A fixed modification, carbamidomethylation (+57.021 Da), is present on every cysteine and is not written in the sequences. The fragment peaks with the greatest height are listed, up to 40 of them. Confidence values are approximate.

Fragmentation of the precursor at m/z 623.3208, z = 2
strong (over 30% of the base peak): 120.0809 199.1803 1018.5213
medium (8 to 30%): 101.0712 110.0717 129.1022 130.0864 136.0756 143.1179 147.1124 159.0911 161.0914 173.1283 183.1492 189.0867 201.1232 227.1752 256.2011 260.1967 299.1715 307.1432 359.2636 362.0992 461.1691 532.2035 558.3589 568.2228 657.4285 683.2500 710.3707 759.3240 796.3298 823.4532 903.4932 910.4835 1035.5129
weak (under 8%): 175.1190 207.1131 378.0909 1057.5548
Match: TSFSLSSFLEK
Certainty: firm, 98%
Other possibilities: n/a
Formula: C57H88N12O19 | Precursor error: -1.5 ppm | Cleavages seen: 5 of 10 | From protein: Sorting nexin-25 (Snx25, Q3ZT31) | Location: 638-648 | Order taken from the database: T1-S2, S6-E10
Ion assignments:
Imm-F	120.08
y1-H2O	129.10
y8	910.48
y1	147.11
y6	710.37
a2	161.09
y7	823.45
b2	189.09
y1-NH3	130.09
y9	1057.55
Probable co-eluting peptide: LIDDMVAQVLK (2+, m/z 622.85): b2 227.18, y2 260.20, y3 359.26, y5 558.36, y6 657.43, y8 903.49, y9 1018.52

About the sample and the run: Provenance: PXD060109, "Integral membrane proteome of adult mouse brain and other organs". The sample analysed here came from Mus musculus. Experimental condition: genotype: wild type; material: lung; extract: integral membrane fraction (carbonate-extracted); time: adult. Proteolysis: trypsin.